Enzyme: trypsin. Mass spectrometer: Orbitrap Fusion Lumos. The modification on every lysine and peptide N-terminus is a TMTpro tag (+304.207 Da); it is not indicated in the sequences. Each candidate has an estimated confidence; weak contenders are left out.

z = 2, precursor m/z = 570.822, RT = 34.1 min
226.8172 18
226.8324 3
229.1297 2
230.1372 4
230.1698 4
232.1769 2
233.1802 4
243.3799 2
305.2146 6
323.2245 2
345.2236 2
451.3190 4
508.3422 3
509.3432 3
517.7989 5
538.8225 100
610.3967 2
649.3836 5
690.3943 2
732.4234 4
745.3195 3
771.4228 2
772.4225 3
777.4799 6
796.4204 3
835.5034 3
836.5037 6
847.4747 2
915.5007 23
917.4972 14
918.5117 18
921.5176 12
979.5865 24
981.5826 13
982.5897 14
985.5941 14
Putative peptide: SVTGM[Oxidation]VAR
Chance of being right: 90%
Modified residues: oxidation on M5
Formula: C41[13C]7H86N12[15N]2O15S
Matched intensity: 36%
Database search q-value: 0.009
Stretches of unproven order: S1-G4, V6-R8
Peaks accounted for: p-CH4SO^2+ at 538.82; intact tag at 305.21; b4 at 649.38; b5-CH4SO at 732.42; b5 at 796.42; y2-NH3 at 229.13; y3 at 345.22